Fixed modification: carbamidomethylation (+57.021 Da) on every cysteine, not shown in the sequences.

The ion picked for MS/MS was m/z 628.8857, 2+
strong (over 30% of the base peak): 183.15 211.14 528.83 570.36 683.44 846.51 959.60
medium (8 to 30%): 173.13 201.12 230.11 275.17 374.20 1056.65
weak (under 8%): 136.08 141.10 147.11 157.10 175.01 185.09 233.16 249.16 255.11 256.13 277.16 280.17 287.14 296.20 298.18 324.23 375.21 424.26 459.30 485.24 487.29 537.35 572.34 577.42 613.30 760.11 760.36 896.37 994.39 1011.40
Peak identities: y1 +K 147.11, y3 +GA 275.17, y6 +PVV 570.36, y7 +L 683.44, y8 +Y 846.51, y9 +L 959.60, y10 +P 1056.65, y10(2+) 528.83, y11(2+) +S 572.34, b2 +LS 201.12, b3 +P 298.18, b3-H2O 280.17, a2 173.13, int(VG) 157.10, int(PL-CO) 183.15, int(SP) 185.09, int(PL) 211.14, int(LY-CO) 249.16, int(LY) 277.16, int(PVV) 296.20, int(PVVGA) 424.26, int(PLYL) 487.29, imm(Y) 136.08
Putative peptide: LSPLYLPVVGAK
ID confidence: very strong, 99%
Mods: none | Formula: C61H101N13O15 | Mass error: +2.3 ppm | Intensity explained: 82% | Backbone bonds with an ion: 8 of 11 | Order not fixed by the main ion series: P7-V9, G10-A11

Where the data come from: The study covers Ramazzottius varieornatus and Hypsibius exemplaris. Sample details: material: storage cells; treatment: starved 48 h. Enzyme used for proteolysis: trypsin. Acquired on Orbitrap Exploris 480 with HCD.